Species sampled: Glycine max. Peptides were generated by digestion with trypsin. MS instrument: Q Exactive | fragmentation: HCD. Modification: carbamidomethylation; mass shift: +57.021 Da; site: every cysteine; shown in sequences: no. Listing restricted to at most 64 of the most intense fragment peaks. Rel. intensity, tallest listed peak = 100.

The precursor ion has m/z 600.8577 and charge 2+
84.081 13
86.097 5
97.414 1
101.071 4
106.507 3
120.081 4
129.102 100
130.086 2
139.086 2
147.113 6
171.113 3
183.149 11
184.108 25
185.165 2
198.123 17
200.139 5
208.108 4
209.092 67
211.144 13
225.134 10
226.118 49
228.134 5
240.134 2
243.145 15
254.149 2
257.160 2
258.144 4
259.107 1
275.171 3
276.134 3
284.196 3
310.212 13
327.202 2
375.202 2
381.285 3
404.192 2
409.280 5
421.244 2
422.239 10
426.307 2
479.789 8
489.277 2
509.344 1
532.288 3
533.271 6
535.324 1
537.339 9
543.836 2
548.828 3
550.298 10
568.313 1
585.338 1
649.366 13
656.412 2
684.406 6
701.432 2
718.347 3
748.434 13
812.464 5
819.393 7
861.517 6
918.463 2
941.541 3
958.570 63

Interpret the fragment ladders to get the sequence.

Precursor at m/z 600.8577 and 2+, hence neutral mass 1199.701 Da.

With water plus a proton (19.018) as the starting point, the y ladder from the C-terminus reads:
y1 147.113: +128.095 = K
y2 275.171: +128.058 = Q
y3 422.239: +147.068 = F
y4 550.298: +128.059 = Q
y5 649.366: +99.068 = V
y6 748.434: +99.068 = V
y7 861.517: +113.083 = L/I
y8 958.570: +97.053 = P
The gap from the last y ion to the whole peptide (MH+) is 242.14, which corresponds to perhaps E + L/I, or K + N (order unknown)

Sequence with mass gaps: [242.14]PLVVQFQK. Any L could be I.

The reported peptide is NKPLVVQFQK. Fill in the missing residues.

- NK: calculated 242.138, observed 242.14
The peptide's calculated mass is 1199.703 Da.

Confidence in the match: near certain, 99%
Peak assignments: 147.113 y1, 275.171 y2, 422.239 y3, 550.298 y4, 649.366 y5, 748.434 y6, 861.517 y7, 958.570 y8, 479.789 y8++, 543.836 y9++, 243.145 b2, 129.102 y1-H2O, 130.086 y1-NH3, 257.160 y2-H2O, 258.144 y2-NH3, 532.288 y4-H2O, 533.271 y4-NH3, 941.541 y8-NH3, 225.134 b2-H2O, 226.118 b2-NH3, 535.324 b5-NH3, 310.212 internal-PLV, 327.202 internal-VVQ, 375.202 internal-VQF, 404.192 internal-QFQ, 409.280 internal-PLVV, 537.339 internal-PLVVQ, 684.406 internal-PLVVQF, 84.081 K-NH3 immonium, 86.097 L/I immonium, 101.071 Q immonium, 120.081 F immonium